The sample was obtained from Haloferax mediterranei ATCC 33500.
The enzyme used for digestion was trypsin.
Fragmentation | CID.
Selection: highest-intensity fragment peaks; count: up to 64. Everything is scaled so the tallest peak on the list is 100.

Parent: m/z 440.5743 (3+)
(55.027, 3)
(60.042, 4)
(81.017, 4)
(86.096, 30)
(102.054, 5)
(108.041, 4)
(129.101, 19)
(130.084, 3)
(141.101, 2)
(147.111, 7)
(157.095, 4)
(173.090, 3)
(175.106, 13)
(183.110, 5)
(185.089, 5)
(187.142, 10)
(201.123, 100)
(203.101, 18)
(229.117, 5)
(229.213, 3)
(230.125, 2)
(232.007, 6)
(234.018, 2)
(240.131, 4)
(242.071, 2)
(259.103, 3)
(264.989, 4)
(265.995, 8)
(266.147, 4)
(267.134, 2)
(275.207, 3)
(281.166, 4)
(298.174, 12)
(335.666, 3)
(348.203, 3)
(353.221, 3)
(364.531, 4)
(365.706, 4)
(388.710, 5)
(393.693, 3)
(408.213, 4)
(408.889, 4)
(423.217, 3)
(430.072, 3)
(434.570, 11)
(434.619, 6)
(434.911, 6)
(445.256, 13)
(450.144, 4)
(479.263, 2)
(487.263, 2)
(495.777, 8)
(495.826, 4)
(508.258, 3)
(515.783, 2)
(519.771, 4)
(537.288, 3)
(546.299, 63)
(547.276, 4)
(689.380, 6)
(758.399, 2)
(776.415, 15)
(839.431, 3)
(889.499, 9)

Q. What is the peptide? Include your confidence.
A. DITTLSGDELKK
Confidence: 0.99
Alternatives: nothing close

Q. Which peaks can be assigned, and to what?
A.
147.11,y1
275.21,y2
689.38,y6
776.42,y7
388.71,y7^2+
889.50,y8
445.26,y8^2+
495.78,y9^2+
546.30,y10^2+
229.12,b2
129.10,y1-H2O
130.08,y1-NH3
758.40,y7-H2O
487.26,y9-NH3^2+
537.29,y10-H2O^2+
201.12,a2
434.57,p-H2O^3+
175.11,internal TT-CO
203.10,internal TT
86.10,Imm-L/I
102.05,Imm-E

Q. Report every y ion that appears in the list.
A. y1, y2, y6, y7, y8, y9 and y10.

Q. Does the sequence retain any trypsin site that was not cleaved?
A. n = 1; after K11.